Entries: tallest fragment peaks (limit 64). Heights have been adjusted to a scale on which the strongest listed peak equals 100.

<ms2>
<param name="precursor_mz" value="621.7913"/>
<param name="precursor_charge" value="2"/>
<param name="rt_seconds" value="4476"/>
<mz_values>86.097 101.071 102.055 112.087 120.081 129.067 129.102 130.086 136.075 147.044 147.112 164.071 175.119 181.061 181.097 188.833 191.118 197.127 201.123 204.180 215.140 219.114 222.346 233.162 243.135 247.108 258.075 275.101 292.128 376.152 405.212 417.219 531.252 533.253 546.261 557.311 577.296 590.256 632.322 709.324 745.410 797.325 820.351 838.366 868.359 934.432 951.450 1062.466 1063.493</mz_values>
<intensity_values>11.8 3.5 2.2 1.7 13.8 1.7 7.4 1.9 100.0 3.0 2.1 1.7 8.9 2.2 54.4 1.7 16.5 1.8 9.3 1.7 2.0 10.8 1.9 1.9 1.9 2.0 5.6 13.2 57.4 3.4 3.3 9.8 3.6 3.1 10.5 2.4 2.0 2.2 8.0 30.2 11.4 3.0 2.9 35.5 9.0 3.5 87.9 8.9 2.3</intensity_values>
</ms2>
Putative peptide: YQLEYEQNR 99%
Calculated monoisotopic mass: 1241.5677 Da
Error: +0.3 ppm
Intensity explained: 66%
Bond coverage: 6 of 8
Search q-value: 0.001
Measured neutral mass: 1241.568 Da
Order taken from the database: Y1-Q2, Q7-N8
Peak annotations: Y immonium = 136.075; y7 = 951.450; b2 = 292.128; y6 = 838.366; y5 = 709.324; b2-17 = 275.101; L/I immonium = 86.097; y4 = 546.261; y3 = 417.219; y1 = 175.119; y8-18^2 = 531.252; Q immonium = 101.071; y7-17 = 934.432; b3 = 405.212; y6-18 = 820.351; E immonium = 102.055; int(LE-28) = 215.140; int(LE) = 243.135; R-17 immonium = 112.087

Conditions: Organism: Arabidopsis thaliana. Sample details: material: seedling nuclei; time: 10 days old; genotype: DEK3 T313A-GFP (phospho-null); treatment: GFP immunoprecipitation; extract: anti-GFP pull-down of cross-linked nuclear extract. Enzyme: trypsin. The spectra come from Q Exactive, and fragmentation was by HCD.